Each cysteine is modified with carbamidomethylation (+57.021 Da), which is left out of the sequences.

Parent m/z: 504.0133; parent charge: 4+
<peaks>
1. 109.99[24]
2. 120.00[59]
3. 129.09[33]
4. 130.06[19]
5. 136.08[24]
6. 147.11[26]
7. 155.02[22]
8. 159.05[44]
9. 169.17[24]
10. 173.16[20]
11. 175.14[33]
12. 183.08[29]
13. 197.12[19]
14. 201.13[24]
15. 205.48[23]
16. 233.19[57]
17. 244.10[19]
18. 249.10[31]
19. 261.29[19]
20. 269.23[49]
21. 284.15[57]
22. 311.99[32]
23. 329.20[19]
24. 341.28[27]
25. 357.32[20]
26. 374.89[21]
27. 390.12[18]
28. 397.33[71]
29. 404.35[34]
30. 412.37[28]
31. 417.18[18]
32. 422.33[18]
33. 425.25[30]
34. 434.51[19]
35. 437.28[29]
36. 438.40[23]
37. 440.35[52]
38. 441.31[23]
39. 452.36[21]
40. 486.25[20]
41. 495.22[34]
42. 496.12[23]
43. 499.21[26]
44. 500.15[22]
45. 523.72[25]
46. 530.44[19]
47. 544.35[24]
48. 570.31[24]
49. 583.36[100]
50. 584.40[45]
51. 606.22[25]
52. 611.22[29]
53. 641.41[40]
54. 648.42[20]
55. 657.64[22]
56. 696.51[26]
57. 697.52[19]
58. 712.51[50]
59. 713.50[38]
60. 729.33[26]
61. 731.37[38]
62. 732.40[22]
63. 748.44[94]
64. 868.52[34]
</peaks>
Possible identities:
* ERPGPFGGSLFGVAAASHQK, confident, 99%
PTMs: none | Mass error: +0.6 ppm | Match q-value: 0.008 | Species: Toxoplasma gondii | Precursor neutral mass: 2012.024 Da | Order not shown by the fragments: E1-G4, P5-G7, G8-F11, G12-V13, H18-Q19
Identified fragments:
- Imm-H, 109.99
- Imm-F, 120.00
- y1-H2O, 129.09
- y1, 147.11
- b5^2+ or b2-NH3, 269.23
- y3, 412.37
- b4-H2O, 422.33
- y13^3+, 425.25
- b4, 440.35
- y4, 499.21
- y5, 570.31
- y6, 641.41
- y7, 712.51
- y9, 868.52

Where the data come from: The sample under study is from Toxoplasma gondii. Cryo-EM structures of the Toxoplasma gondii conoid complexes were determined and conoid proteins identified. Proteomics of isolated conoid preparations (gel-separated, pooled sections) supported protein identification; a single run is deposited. Isolated conoid preparation run on 12% Bis-Tris SDS-PAGE, lanes cut into three sections and pooled, in-gel trypsin digestion; 2 h gradient on C18 CSH nanocolumn, Orbitrap Eclipse OT-IT-HCD. Peptides were produced with trypsin as the protease. Source instrument: Orbitrap Eclipse. The fragment scans are low resolution (about ±0.5 m/z).